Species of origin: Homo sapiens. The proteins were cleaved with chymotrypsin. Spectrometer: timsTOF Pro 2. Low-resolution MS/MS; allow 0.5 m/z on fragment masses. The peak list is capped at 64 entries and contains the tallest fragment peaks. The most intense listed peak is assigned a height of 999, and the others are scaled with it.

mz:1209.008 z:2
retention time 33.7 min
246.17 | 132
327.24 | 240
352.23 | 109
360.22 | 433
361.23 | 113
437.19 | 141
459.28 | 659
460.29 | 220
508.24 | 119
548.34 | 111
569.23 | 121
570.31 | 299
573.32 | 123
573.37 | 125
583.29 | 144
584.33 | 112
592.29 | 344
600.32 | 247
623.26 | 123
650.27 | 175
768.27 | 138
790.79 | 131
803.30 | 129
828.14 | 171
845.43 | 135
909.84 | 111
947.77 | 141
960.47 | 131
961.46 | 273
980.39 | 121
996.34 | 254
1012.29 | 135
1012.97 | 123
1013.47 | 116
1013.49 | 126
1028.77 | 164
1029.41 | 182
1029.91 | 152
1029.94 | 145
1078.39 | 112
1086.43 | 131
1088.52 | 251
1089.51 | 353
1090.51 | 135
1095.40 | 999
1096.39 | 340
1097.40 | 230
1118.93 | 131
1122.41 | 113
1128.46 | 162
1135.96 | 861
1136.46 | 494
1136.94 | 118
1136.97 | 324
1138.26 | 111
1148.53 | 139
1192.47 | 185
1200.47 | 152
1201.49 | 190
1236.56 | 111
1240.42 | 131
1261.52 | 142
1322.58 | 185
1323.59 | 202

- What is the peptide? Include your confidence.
  1. DYSAADEDEVSFQDGDTIVNVQ (prob. 0.99)

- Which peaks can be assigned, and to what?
  246.17 (y2); 360.22 (y3); 361.23 (y3+i); 437.19 (b4); 459.28 (y4); 460.29 (y4+i); 508.24 (b5); 623.26 (b6); 845.43 (y8); 960.47 (y9); 996.34 (b9); 1088.52 (y10); 1095.40 (b10); 1096.39 (b10+i); 1322.58 (y12)

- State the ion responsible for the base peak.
  m/z 1095.40 is identified as b10, representing the first 10 residues (DYSAADEDEV), charge 1+.

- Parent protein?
  LIM and SH3 domain protein 1 (LASP1, Q14847), residues 212 to 233.

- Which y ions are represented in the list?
  y2, y3, y4, y8, y9, y10 and y12.